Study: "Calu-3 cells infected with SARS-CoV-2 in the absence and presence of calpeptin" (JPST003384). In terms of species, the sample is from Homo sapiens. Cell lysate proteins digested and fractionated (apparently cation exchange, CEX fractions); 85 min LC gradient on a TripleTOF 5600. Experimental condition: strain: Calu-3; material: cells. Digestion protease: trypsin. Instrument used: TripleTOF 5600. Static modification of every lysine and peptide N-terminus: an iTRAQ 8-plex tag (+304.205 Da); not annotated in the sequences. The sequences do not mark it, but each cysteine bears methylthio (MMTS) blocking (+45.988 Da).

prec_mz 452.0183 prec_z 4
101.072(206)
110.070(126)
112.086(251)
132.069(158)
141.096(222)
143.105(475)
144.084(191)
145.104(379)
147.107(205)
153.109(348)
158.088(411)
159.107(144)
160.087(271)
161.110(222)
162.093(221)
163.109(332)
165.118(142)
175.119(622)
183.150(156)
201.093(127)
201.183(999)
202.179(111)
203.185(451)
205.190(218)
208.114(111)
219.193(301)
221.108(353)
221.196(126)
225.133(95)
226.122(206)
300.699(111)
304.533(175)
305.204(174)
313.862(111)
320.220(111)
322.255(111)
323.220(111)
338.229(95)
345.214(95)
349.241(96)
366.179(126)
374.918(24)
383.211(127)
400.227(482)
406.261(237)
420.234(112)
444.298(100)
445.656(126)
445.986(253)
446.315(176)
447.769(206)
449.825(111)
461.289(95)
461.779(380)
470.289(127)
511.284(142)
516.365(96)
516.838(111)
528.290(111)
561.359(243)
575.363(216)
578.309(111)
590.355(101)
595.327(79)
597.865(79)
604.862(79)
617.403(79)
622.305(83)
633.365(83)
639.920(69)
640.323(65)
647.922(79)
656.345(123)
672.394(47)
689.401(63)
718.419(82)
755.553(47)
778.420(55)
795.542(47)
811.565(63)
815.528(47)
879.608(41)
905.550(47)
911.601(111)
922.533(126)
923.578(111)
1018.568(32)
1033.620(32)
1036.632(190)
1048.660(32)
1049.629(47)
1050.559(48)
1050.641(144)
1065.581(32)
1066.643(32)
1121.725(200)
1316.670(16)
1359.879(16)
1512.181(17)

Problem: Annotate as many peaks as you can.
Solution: 175.12: y1 +R | 400.23: y3 +PQ | 528.29: y4 +Q | 656.35: y5 +Q | 617.40: b2 +RR | 406.26: b4(2+) +PP | 470.29: b5(2+) +Q | 313.86: b5(3+) | 1036.63: b6 +P | 575.36: b7(2+) +I | 383.21: y3-NH3 | 300.70: b2-NH3(2+) | 922.53: b5-NH3 | 461.29: b5-H2O(2+) | 461.78: b5-NH3(2+) | 447.77: prec-NH3(4+) | 101.07: immonium Q | 112.09: immonium R-NH3

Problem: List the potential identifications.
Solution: RRPPQPIQQPQR
Assignment confidence: 99%